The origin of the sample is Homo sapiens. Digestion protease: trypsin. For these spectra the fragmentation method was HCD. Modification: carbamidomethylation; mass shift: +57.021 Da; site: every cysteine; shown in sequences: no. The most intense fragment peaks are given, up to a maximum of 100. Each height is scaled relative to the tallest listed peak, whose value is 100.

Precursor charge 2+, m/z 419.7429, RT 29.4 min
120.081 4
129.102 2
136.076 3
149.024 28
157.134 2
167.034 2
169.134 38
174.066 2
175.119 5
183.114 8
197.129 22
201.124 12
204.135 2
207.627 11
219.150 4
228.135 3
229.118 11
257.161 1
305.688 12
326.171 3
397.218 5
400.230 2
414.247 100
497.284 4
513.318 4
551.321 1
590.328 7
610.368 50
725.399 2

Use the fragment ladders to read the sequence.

The precursor has m/z 419.7429 and charge 2+, which gives a neutral mass of 837.471 Da.

y series, read from the C-terminus, starting from water plus a proton (19.018):
y1 175.119: +156.101 = R
y? 414.247: +239.128 = unidentified residues
y? 513.318: +99.071 = V
y? 610.368: +97.050 = P
y? 725.399: +115.031 = D
Subtracting the last y ion from MH+: 113.08 = L/I

b ladder from the N-terminus, baseline proton = 1.007:
b2 229.118: +228.111 = possibly D + L/I, or E + V, or M + P (order not shown)
b3 326.171: +97.053 = P

Reading, N- to C-terminus: LDPV[239.128 Da]R (unresolved stretches are given as masses). Mass does not tell L from I, so L stands for either.

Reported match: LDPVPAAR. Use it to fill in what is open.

- PAA: calculated 239.127, observed 239.128
Whole peptide: calculated 837.471 Da, measured 837.471.

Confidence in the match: confident
Peaks accounted for:
y1	175.12
y4	414.25
y4²⁺	207.63
y5	513.32
y5²⁺	257.16
y6	610.37
y6²⁺	305.69
y7	725.40
b2	229.12
b3	326.17
y4-NH3	397.22
a2	201.12
internal PV-CO	169.13
internal PV	197.13